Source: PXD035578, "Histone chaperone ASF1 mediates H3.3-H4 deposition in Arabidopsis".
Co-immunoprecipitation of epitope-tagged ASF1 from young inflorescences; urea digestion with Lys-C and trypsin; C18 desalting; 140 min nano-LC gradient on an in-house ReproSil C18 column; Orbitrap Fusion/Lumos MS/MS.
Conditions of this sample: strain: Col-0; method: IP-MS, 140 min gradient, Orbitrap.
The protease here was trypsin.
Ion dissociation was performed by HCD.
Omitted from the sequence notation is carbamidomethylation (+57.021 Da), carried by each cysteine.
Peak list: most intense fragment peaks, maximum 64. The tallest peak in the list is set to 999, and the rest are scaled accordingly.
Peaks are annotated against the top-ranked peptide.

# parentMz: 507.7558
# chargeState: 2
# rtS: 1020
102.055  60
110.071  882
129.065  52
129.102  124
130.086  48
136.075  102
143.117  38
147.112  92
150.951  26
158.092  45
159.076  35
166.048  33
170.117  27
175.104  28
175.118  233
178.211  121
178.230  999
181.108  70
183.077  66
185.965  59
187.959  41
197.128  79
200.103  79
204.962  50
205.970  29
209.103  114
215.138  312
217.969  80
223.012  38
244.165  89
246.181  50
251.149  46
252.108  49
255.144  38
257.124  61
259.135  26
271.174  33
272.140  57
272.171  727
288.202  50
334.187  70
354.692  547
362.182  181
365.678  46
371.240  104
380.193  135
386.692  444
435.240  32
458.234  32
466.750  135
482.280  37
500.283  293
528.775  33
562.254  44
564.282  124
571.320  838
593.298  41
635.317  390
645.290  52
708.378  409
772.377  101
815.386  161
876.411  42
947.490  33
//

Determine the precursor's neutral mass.
Mass (neutral) 1013.497 Da, computed as (m/z − 1.00728) × 2.

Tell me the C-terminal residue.
Arginine, written R.

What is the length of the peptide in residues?
8 amino acid residues.

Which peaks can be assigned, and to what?
m/z 175.118: y1 +R
m/z 288.202: y2 +L
m/z 435.240: y3 +M(+15.99)
m/z 564.282: y4 +E
m/z 635.317: y5 +A
m/z 772.377: y6 +H
m/z 386.692: y6²⁺
m/z 380.193: b3 +EIH
m/z 158.092: y1-NH3
m/z 271.174: y2-NH3
m/z 371.240: y3-CH4SO
m/z 500.283: y4-CH4SO
m/z 571.320: y5-CH4SO
m/z 708.378: y6-CH4SO
m/z 354.692: y6-CH4SO²⁺
m/z 362.182: b3-H2O
m/z 102.055: a1
m/z 215.138: a2
m/z 110.071: immonium H

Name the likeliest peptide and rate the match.
EIHAEM(+15.99)LR
Confidence: firm

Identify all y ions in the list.
y1, y2, y3, y4, y5 and y6.

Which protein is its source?
Splicing factor Cactin (CTN, F4I2J8), residues 433 to 440; it is shared, with other genes numbering 2.